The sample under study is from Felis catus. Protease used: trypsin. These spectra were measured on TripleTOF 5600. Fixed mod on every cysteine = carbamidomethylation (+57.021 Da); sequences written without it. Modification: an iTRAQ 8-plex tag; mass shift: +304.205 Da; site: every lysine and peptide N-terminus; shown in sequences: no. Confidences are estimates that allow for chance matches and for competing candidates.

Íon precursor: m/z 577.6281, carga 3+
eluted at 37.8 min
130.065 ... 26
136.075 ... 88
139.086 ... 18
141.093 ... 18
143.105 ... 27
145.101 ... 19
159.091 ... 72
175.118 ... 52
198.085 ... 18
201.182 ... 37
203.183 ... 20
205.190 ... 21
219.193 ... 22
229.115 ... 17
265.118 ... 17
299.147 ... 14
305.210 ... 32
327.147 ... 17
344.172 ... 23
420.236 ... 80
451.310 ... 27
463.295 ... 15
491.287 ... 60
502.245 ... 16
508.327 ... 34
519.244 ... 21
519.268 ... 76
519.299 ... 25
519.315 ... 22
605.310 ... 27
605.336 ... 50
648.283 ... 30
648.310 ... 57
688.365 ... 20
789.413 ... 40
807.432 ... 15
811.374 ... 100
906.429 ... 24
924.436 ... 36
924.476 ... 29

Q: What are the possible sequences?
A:
1. WNTTLYEGTWR (prob. 99%)

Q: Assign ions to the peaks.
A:
| m/z | ion |
|---|---|
| 136.075 | immonium Y |
| 159.091 | immonium W |
| 175.118 | y1 |
| 344.172 | y2-NH3 |
| 463.295 | a1 |
| 502.245 | y4-NH3 |
| 519.268 | y4 |
| 605.336 | b2 |
| 648.310 | y5 |
| 789.413 | b4-H2O |
| 807.432 | b4 |
| 811.374 | y6 |

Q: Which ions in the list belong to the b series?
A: b2 and b4.

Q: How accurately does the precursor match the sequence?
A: Theory gives m/z 577.6316; the error is then -6.1 ppm.

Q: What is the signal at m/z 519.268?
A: The annotation at m/z 519.268 is y4, which stands for the last 4 residues (GTWR), charge 1+.

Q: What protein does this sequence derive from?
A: Calpain-1 catalytic subunit (IARS1, A0ABI7ZY33), residues 452 to 462.